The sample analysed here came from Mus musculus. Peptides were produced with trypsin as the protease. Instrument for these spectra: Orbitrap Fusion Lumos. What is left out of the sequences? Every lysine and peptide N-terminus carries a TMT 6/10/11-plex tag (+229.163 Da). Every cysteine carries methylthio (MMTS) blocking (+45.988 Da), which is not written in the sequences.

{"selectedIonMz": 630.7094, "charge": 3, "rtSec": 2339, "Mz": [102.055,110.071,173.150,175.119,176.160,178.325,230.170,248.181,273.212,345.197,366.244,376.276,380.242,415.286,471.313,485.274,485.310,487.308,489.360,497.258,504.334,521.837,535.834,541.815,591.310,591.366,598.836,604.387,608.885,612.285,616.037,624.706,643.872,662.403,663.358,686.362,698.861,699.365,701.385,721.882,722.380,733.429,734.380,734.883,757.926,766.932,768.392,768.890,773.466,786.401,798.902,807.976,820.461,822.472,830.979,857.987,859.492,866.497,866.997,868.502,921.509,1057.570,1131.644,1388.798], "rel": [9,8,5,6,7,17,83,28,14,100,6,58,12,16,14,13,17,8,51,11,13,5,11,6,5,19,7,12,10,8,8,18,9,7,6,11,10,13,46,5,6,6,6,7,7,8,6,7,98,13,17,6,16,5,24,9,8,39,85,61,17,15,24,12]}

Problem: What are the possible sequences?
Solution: N[Deamidated]GKPITSEDIK [99%]

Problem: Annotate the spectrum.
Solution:
m/z 102.055: Imm-E
m/z 230.170: tag ion
m/z 345.197: b1+
m/z 376.276: y1+
m/z 380.242: b3++
m/z 415.286: internal-GK
m/z 485.310: b5++
m/z 489.360: y2+
m/z 535.834: b6++
m/z 604.387: y3+
m/z 624.706: prec-H2O+++
m/z 643.872: b8++
m/z 701.385: b9++
m/z 733.429: y4+
m/z 757.926: b10++
m/z 773.466: y10++
m/z 820.461: y5+
m/z 921.509: y6+
m/z 1131.644: y8+

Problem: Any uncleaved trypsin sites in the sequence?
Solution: Zero.